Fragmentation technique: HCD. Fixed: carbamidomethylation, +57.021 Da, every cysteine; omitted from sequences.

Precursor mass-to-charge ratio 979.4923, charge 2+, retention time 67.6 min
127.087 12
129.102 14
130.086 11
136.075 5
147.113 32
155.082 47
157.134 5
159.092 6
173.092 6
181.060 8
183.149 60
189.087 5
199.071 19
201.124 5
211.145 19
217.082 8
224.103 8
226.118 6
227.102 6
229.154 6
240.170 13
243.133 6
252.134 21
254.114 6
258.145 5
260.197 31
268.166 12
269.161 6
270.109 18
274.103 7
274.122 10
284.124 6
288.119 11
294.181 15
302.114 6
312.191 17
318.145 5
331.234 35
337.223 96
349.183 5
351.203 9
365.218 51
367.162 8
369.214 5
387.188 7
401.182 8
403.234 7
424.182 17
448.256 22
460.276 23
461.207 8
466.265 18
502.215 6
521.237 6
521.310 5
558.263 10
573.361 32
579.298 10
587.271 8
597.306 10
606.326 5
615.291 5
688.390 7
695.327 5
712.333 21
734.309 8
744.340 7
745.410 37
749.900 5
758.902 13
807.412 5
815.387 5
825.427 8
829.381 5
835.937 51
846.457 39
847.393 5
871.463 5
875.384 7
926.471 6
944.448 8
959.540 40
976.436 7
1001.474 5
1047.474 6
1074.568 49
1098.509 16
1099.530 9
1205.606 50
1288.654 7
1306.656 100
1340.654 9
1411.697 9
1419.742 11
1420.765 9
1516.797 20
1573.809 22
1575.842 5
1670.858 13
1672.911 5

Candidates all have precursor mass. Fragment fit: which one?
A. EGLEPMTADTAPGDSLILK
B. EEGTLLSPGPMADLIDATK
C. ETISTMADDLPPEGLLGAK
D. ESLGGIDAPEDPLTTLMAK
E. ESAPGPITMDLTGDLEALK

It's E: ESAPGPITMDLTGDLEALK. Matched b and y ions per candidate: 3 for A, 4 for B, 1 for C, 4 for D and 21 for E.

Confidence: 0.99
Peak labels: y1+ (147.113); y2+ (260.197); y3+ (331.234); y4+ (460.276); y5+ (573.361); y6+ (688.390); y7+ (745.410); y8+ (846.457); y9+ (959.540); y10+ (1074.568); y11+ (1205.606); y12+ (1306.656); y13+ (1419.742); y14+ (1516.797); y14++ (758.902); y15+ (1573.809); y16+ (1670.858); y16++ (835.937); y17++ (871.463); b2+ (217.082); b3+ (288.119); y1-H2O+ (129.102); y1-NH3+ (130.086); y12-H2O+ (1288.654); y14-H2O++ (749.900); b2-H2O+ (199.071); b3-H2O+ (270.109); b4-H2O+ (367.162); b5-H2O+ (424.182); b6-H2O+ (521.237); a2+ (189.087); internal PG-CO (127.087); internal PG (155.082); internal PI-CO (183.149); internal PI (211.145); internal APG (226.118); internal LE (243.133); internal PGP (252.134); internal GPI (268.166); internal TGD (274.103); internal PIT-H2O (294.181); internal PIT (312.191); internal PGPI (365.218); internal GPIT (369.214); internal DLTG (387.188); internal ITMD (461.207); internal PGPIT (466.265); internal PITMD (558.263); internal PGPITM (597.306)